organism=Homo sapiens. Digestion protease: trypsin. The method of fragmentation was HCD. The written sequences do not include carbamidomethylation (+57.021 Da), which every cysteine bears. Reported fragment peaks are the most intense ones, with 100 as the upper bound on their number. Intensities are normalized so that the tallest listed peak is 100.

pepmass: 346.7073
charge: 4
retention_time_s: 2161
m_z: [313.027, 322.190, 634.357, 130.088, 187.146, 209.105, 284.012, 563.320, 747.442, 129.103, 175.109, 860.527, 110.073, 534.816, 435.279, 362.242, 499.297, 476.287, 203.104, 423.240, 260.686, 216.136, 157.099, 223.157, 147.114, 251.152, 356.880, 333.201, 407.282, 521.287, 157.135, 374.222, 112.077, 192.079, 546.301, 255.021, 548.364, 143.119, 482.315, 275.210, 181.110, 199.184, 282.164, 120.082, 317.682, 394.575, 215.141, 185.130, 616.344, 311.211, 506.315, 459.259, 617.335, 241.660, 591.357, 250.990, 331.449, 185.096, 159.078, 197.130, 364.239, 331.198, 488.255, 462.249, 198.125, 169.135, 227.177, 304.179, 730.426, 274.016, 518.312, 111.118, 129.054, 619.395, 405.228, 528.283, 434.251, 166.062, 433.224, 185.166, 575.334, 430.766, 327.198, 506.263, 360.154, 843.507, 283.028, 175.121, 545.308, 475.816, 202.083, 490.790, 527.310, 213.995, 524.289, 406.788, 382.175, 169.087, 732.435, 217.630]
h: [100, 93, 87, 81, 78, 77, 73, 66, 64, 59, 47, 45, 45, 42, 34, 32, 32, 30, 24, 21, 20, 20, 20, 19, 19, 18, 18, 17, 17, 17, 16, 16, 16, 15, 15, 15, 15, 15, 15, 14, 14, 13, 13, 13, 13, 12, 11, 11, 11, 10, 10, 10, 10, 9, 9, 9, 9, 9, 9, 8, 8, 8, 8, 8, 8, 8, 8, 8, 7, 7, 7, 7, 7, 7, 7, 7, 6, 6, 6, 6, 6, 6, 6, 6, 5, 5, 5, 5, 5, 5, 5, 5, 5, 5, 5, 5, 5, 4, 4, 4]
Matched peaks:
- 147.11: y1 +K
- 275.21: y2 +K
- 362.24: y3 +S
- 476.29: y4 +N
- 563.32: y5 +S
- 282.16: y5++
- 634.36: y6 +A
- 317.68: y6++
- 747.44: y7 +I
- 374.22: y7++
- 860.53: y8 +I
- 430.77: y8++
- 499.30: y9++ +H
- 333.20: y9+++
- 534.82: y10++ +A
- 356.88: y10+++
- 591.36: y11++ +L
- 394.58: y11+++
- 203.10: b2 +TT
- 524.29: b5 +LAH
- 129.10: y1-H2O
- 130.09: y1-NH3
- 459.26: y4-NH3
- 545.31: y5-H2O
- 616.34: y6-H2O
- 617.34: y6-NH3
- 843.51: y8-NH3
- 185.10: b2-H2O
- 546.30: b11-H2O++
- 175.11: a2
- 157.14: int LA-CO
- 159.08: int AS
- 181.11: int AH-CO
- 185.13: int LA
- 187.15: int TL-CO
- 197.13: int TL-H2O
- 198.13: int SK-H2O
- 199.18: int II-CO
- 202.08: int SN
- 209.11: int AH
- 215.14: int TL
- 216.14: int SK
- 223.16: int HI-CO
- 227.18: int II
- 251.15: int HI
- 322.19: int LAH
- 360.15: int ASNS
- 364.24: int HII
- 423.24: int TLAH
- 435.28: int LAHI
- 110.07: imm H
Leading candidate: TTLAHIIASNSKK (99%)
Formula: C60H106N18O19; Monoisotopic mass: 1382.7882 Da; Error: +8.6 ppm; Residues whose order the peaks leave open: none